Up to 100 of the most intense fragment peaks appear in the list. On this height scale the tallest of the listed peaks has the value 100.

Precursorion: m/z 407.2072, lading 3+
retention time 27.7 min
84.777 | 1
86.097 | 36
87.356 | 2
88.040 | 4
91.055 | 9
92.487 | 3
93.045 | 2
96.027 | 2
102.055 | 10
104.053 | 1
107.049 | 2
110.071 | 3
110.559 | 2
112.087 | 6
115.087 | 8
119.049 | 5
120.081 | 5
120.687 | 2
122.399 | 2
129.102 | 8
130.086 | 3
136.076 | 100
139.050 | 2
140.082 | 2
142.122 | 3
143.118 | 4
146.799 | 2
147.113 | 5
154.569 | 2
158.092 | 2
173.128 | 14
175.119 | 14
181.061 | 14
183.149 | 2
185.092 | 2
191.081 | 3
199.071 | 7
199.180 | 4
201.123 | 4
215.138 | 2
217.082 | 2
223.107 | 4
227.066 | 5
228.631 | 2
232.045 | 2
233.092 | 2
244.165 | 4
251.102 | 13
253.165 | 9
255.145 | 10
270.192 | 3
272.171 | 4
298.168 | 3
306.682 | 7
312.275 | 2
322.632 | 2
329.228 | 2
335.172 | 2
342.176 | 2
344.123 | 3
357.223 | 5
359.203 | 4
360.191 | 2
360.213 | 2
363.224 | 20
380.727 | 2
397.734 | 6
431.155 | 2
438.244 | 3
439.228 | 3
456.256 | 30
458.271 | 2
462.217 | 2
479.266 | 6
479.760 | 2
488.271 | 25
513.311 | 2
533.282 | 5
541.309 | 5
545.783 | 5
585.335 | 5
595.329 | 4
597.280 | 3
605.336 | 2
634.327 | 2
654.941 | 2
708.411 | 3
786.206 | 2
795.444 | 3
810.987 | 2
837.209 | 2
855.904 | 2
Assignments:
- 86.097: imm(L/I)
- 88.040: imm(D)
- 102.055: a1
- 112.087: imm(R-NH3)
- 136.076: imm(Y)
- 158.092: y1-NH3
- 173.128: internal SL-CO
- 175.119: y1
- 185.092: internal PS
- 201.123: internal SL
- 217.082: a2
- 223.107: internal YS-CO
- 227.066: b2-H2O
- 228.631: y4 2+
- 233.092: internal YS-H2O
- 251.102: internal YS
- 255.145: y2-NH3
- 270.192: internal LR
- 272.171: y2
- 298.168: y5-NH3 2+
- 306.682: y5 2+
- 342.176: y3-NH3
- 357.223: internal SLR
- 359.203: y3
- 363.224: y6 2+
- 397.734: y7-H2O 2+
- 438.244: y4-H2O
- 439.228: y4-NH3
- 456.256: y4
- 479.266: y8-H2O 2+
- 479.760: y8-NH3 2+
- 488.271: y8 2+
- 545.783: y9 2+
- 595.329: y5-NH3
- 708.411: y6-NH3
- 795.444: y7-NH3
Peptide call: EDYSLRPSPR
Chance of being right: 99%
Also possible: n/a
PTMs: none
Chemical formula: C52H82N16O18
Backbone bonds with an ion: 8 of 9
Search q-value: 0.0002
Taxon: Sparus aurata
Measured neutral mass: 1218.600 Da

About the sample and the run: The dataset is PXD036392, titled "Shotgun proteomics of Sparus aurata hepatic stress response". The sample material stems from Sparus aurata. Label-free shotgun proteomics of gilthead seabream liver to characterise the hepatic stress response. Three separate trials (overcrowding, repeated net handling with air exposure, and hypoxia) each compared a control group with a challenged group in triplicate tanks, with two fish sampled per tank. Proteolysis was carried out with trypsin. Analysis was carried out on Q Exactive.